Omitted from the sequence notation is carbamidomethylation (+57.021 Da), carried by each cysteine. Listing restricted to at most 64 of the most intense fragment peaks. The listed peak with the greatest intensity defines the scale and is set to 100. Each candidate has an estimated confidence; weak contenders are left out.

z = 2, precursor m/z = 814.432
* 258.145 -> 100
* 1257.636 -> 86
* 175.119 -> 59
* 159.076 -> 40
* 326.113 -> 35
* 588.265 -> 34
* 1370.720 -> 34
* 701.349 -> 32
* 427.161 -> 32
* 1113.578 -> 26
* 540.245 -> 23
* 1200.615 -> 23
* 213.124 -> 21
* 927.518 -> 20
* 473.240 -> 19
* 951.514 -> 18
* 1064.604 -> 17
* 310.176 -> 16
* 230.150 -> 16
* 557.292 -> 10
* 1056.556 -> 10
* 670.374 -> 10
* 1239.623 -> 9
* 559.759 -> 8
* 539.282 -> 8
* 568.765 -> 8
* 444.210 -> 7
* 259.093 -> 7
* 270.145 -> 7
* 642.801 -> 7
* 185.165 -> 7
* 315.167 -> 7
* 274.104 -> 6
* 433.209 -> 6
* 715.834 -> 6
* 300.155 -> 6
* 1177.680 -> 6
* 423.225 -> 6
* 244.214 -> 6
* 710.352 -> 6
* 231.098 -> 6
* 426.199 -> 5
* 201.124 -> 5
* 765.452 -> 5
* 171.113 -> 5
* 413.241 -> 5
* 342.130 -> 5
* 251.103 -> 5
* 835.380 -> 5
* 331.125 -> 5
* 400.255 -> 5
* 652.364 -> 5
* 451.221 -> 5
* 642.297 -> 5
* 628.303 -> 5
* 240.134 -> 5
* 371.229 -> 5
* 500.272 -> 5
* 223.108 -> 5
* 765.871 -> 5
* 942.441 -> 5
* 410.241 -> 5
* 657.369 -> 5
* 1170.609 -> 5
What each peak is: y2 = 310.176 | y3 = 473.240 | y4 = 588.265 | y8 = 1056.556 | y9 = 1113.578 | y9^2 = 557.292 | y10 = 1200.615 | y11 = 1257.636 | y12 = 1370.720 | b2 = 159.076 | b3 = 258.145 | b4 = 371.229 | b8 = 701.349 | b10 = 927.518 | y11-H2O = 1239.623 | b3-H2O = 240.134 | b5-H2O = 410.241 | a3 = 230.150 | int LG = 171.113 | int SGE = 274.104 | int GEI = 300.155 | int LGSG = 315.167 | int GSGE = 331.125 | int GEIL = 413.241
First choice: TGVLGSGEILIDYYK [0.99]
Modified residues: none
Calculated mass: 1626.8505 Da
Explained intensity: 57%
Protein match: Polyadenylate-binding protein, putative (EHI_033250, C4M6Y2)
Protein positions: 257-271
Protein's organism: Entamoeba histolytica
Measured neutral mass: 1626.849 Da
Order not shown by the fragments: T1-G2, Y14-K15

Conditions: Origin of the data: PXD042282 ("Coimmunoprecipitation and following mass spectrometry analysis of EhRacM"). Derived from Entamoeba histolytica HM-1:IMSS. Sample details: strain: HM-1:IMSS; material: trophozoites; genotype: HA-EhRacM overexpression; treatment: DSP crosslinking; medium: BIS medium; extract: anti-HA co-immunoprecipitation eluate. Digestion of the proteins employed trypsin. The instrument was Orbitrap Fusion Lumos.